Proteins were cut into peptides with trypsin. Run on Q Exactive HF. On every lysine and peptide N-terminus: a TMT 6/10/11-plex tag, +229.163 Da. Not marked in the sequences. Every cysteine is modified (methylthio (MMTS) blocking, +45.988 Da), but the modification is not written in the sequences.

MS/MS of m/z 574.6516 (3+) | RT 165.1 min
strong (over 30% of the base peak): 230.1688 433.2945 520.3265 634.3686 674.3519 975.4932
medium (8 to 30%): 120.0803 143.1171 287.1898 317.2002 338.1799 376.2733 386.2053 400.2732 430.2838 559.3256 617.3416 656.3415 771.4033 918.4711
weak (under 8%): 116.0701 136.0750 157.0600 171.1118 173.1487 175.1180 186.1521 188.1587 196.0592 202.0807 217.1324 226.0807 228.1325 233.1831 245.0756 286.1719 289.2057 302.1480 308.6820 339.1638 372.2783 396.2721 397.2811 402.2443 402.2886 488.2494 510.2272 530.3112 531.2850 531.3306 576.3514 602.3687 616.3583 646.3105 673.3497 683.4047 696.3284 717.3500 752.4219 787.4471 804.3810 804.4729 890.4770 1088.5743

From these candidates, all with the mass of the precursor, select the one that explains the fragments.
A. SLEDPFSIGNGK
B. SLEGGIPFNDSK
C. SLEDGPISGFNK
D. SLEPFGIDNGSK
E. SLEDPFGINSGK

E. The number of matched b and y ions is 9 for A, 5 for B, 5 for C, 7 for D and 13 for E.

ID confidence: secure
Fragment ions: y1 = 376.2733 | y2 = 433.2945 | y3 = 520.3265 | y4 = 634.3686 | y6 = 804.4729 | b1 = 317.2002 | b2 = 430.2838 | b3 = 559.3256 | b4 = 674.3519 | b5 = 771.4033 | b6 = 918.4711 | b7 = 975.4932 | b8 = 1088.5743 | y4-H2O = 616.3583 | y4-NH3 = 617.3416 | y4-H2O²⁺ = 308.6820 | y6-NH3 = 787.4471 | b4-H2O = 656.3415 | a1 = 289.2057 | a2 = 402.2886 | a3 = 531.3306 | a6 = 890.4770 | int(GI-CO) = 143.1171 | int(GI) = 171.1118 | int(NS) = 202.0807 | int(IN) = 228.1325 | int(ED) = 245.0756 | int(PFG) = 302.1480 | Imm-F = 120.0803 | whole tag = 230.1688
Likely interfering peptide: GLPWSCSADEVQR (3+), giving y1 = 175.1180 | b2 = 400.2732 | y3 = 402.2443 | y4 = 531.2850 | y5 = 646.3105 | b4 = 683.4047 | y6 = 717.3500 | y7 = 804.3810